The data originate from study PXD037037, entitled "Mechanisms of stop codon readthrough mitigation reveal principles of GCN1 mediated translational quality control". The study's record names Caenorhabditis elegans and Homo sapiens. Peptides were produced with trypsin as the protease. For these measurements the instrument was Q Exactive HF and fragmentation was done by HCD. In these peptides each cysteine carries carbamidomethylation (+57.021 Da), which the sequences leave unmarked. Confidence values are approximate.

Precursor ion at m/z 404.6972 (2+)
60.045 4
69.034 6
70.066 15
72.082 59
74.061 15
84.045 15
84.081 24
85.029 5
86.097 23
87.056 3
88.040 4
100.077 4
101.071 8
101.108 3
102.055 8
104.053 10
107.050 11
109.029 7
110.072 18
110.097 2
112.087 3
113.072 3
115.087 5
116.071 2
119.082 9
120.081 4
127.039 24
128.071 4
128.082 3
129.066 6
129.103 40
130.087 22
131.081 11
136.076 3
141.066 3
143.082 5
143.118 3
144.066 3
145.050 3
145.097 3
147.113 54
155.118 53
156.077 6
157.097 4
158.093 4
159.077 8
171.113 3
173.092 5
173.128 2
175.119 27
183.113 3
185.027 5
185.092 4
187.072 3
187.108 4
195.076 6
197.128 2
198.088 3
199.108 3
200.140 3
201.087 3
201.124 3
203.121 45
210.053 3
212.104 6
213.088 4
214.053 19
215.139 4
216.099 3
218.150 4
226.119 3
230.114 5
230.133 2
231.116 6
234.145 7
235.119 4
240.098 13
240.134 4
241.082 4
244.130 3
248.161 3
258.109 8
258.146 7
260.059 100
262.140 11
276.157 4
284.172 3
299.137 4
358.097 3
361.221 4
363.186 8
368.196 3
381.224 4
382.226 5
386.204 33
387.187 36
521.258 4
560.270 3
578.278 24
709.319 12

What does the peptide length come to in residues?
The peptide is 8 residues long.

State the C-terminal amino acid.
Residue: lysine (K).

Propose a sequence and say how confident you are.
* VMGGTTDK, probability 99%

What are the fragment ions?
72.08 imm(V) | 74.06 imm(T) | 84.08 imm(K-NH3) | 88.04 imm(D) | 101.11 imm(K) | 104.05 imm(M) | 129.10 y1-H2O | 130.09 y1-NH3 | 147.11 y1 | 198.09 internal GGT-H2O | 203.12 a2 | 216.10 internal GGT | 231.12 b2 | 244.13 y2-H2O | 262.14 y2 | 363.19 y3 | 521.26 y5 | 560.27 y6-H2O | 578.28 y6 | 709.32 y7

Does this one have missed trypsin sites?
No site was missed.

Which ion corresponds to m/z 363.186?
Assignment for m/z 363.186: y3, i.e. the last 3 residues (TDK), charge 1+.

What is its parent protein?
Saccharopine dehydrogenase (aass-1, U4PFH6, Caenorhabditis elegans), residues 502 to 509.

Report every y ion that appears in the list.
y1, y2, y3, y5, y6 and y7.